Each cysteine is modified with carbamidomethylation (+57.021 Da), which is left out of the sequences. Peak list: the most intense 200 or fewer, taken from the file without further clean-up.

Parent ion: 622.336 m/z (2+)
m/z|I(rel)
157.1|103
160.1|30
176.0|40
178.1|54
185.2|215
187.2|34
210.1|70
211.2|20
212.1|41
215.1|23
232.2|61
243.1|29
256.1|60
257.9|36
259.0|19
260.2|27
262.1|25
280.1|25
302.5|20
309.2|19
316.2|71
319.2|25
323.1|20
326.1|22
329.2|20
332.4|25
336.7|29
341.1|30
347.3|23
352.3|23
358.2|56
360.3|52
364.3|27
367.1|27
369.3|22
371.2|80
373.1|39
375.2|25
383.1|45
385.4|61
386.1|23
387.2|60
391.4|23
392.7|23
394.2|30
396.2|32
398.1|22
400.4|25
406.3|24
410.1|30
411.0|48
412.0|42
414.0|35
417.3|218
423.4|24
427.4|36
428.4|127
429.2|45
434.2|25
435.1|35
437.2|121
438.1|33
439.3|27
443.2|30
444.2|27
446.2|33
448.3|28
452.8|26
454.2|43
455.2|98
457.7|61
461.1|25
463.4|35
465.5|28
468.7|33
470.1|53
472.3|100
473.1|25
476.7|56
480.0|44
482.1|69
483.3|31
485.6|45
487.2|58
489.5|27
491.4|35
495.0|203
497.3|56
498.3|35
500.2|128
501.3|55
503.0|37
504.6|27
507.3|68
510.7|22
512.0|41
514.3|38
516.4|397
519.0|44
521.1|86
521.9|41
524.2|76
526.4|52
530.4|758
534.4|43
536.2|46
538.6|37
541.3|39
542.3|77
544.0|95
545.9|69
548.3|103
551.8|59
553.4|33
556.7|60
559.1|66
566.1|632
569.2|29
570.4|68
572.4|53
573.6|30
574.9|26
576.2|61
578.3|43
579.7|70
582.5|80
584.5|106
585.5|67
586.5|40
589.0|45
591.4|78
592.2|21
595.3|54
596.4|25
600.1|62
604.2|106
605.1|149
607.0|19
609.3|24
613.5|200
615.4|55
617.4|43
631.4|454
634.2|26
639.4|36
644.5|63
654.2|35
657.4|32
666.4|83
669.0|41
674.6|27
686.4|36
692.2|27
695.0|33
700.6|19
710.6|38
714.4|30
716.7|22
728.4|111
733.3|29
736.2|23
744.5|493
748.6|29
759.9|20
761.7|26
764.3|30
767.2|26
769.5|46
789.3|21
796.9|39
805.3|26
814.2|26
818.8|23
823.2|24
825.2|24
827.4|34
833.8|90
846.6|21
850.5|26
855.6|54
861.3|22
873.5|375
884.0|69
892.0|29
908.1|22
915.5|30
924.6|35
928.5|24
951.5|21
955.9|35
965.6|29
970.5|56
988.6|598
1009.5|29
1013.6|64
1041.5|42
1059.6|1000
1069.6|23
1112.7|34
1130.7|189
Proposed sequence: LAADELDVGKGR
Estimated confidence: secure, 99%
PTMs: none | Elemental formula: C52H90N16O19 | Calculated mass: 1242.6568 Da | Intensity explained: 49% | Bond coverage: 11 of 11
What each peak is: a2 or y1-H2O at 157.1, b2 at 185.2, y2 at 232.2, y3 at 360.3, b4 at 371.2, y4 at 417.3, y8-H2O 2+ at 428.4, y8 2+ at 437.2, a5 at 472.3, y9 2+ at 495.0, b5 at 500.2, b5 isotope at 501.3, y5 at 516.4, y10 2+ at 530.4, y11 2+ at 566.1, b6-H2O at 595.3, b6-H2O isotope at 596.4, precursor-H2O 2+ at 613.5, y6 at 631.4, b7 at 728.4, y7 at 744.5, b8 at 827.4, y8 at 873.5, y9 at 988.6, y10 at 1059.6, b11 at 1069.6, y11-H2O at 1112.7, y11 at 1130.7

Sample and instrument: Recorded for this sample: run type: fraction series; organism: Candidatus Nanohaloarchaeum antarcticus with Halorubrum lacusprofundi (enrichment co-culture); material: cells (whole cell protein extract); extract: SDS-PAGE gel slice, in-gel trypsin digest; fraction: gel slice above 315 kDa. The protease used was trypsin. The instrument used was Orbitrap Fusion Lumos. Fragment m/z values are accurate only to about 0.5.